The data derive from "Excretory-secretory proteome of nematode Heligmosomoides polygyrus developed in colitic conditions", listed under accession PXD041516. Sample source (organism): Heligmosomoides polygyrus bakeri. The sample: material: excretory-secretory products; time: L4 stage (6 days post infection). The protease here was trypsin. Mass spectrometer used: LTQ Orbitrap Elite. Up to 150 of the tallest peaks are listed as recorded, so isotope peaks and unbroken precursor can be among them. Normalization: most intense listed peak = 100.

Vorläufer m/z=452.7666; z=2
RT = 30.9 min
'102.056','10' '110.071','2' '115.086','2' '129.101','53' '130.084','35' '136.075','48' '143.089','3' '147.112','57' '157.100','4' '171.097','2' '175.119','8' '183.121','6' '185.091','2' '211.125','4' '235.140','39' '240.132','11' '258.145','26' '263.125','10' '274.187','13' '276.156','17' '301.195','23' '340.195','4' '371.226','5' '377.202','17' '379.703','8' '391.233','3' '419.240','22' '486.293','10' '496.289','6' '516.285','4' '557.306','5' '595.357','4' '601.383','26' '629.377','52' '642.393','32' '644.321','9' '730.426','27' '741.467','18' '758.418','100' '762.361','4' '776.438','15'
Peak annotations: 147.112 -> y1 | 276.156 -> y2 | 486.293 -> y4 | 642.393 -> y5 | 741.467 -> y6 | 419.240 -> b3 | 516.285 -> b4 | 629.377 -> b5 | 758.418 -> b6 | 129.101 -> y1-18 | 130.084 -> y1-17 | 258.145 -> y2-18 | 371.226 -> y3-18 | 235.140 -> a2 | 601.383 -> a5 | 730.426 -> a6 | 496.289 -> int. RPIE | 102.056 -> immonium E | 136.075 -> immonium Y
Hits:
1. YVRPIEK	99%
Modified residues: none | Chemical formula: C42H69N11O11 | Calculated monoisotopic mass: 903.5178 Da | Precursor mass error: +0.9 ppm | Matched intensity: 79% | Backbone bonds with an ion: 6 of 6 | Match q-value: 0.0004 | Species: Heligmosomoides polygyrus | Neutral mass: 903.519 Da | Termini: one end was not made by the enzyme | Stretches of unproven order: none